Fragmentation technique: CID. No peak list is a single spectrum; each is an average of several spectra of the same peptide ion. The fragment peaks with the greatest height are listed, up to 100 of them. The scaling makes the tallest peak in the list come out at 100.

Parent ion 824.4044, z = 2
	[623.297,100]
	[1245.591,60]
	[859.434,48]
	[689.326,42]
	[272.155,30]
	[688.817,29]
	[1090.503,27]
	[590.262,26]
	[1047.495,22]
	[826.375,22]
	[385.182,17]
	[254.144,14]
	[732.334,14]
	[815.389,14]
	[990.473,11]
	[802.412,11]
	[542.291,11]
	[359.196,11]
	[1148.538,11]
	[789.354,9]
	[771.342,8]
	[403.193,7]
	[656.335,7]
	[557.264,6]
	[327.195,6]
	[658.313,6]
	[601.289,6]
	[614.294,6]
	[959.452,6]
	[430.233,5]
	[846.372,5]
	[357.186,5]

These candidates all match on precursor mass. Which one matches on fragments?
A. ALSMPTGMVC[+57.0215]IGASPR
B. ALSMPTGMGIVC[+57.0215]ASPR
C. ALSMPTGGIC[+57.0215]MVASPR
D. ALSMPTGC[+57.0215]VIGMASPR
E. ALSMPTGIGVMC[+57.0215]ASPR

(B)
Tally of matched b and y ions: 15 for A, 20 for B, 13 for C, 13 for D and 14 for E.

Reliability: 0.99
Ion assignments: y3 359.196; y4 430.233; y5 590.262; y6 689.326; y7 802.412; y8 859.434; y9 990.473; y10 1047.495; y11 1148.538; y12 1245.591; y12++ 623.297; y13++ 688.817; y14++ 732.334; b3 272.155; b4 403.193; b6 601.289; b7 658.313; b8 789.354; b9 846.372; b10 959.452; y12-H2O++ 614.294; b3-H2O 254.144; b4-H2O 385.182; b8-H2O 771.342; p-H2O++ 815.389; int(PTGMGI) 557.264